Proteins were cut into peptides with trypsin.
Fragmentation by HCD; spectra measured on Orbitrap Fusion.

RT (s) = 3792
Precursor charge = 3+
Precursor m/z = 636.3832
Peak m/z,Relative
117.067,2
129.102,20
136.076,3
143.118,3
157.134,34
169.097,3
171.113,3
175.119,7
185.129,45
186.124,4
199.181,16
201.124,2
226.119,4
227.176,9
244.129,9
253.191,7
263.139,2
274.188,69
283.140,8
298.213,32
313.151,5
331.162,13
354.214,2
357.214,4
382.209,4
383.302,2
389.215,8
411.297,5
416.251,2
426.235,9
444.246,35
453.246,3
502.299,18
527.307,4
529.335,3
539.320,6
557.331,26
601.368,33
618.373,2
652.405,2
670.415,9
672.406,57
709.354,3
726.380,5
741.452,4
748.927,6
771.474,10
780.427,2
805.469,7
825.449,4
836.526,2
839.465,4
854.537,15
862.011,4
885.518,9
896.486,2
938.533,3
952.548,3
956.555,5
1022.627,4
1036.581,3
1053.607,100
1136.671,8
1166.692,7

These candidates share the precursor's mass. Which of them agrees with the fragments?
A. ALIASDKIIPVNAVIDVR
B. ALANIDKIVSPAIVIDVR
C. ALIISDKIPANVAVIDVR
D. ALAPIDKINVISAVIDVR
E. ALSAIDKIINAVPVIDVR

Best fit: C
Matches among the b and y ions: 13 for A, 7 for B, 23 for C, 9 for D and 7 for E.

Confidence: 99%
Assigned peaks: y1+ +R = 175.12 | y2+ +V = 274.19 | y3+ +D = 389.22 | y4+ +I = 502.30 | y5+ +V = 601.37 | y6+ +A = 672.41 | y7+ +V = 771.47 | y8+ +N = 885.52 | y9+ +A = 956.56 | y10+ +P = 1053.61 | y10++ = 527.31 | y11+ +I = 1166.69 | y14++ +SDK = 748.93 | y15++ +I = 805.47 | y16++ +I = 862.01 | b2+ +AL = 185.13 | b3+ +I = 298.21 | b4+ +I = 411.30 | b7+ +SDK = 741.45 | b8+ +I = 854.54 | b10+ +PA = 1022.63 | b11+ +N = 1136.67 | b12++ +V = 618.37 | y10-NH3+ = 1036.58 | b8-H2O+ = 836.53 | a2+ = 157.13 | a4+ = 383.30 | internal-VA-CO = 143.12 | internal-PA = 169.10 | internal-VA = 171.11 | internal-LI-CO = 199.18 | internal-IS = 201.12 | internal-LI = 227.18 | internal-DK = 244.13 | internal-PAN = 283.14 | internal-SDK-H2O = 313.15 | internal-SDK = 331.16 | internal-DKI = 357.21 | internal-PANV = 382.21 | internal-ISDK = 444.25 | internal-PANVA = 453.25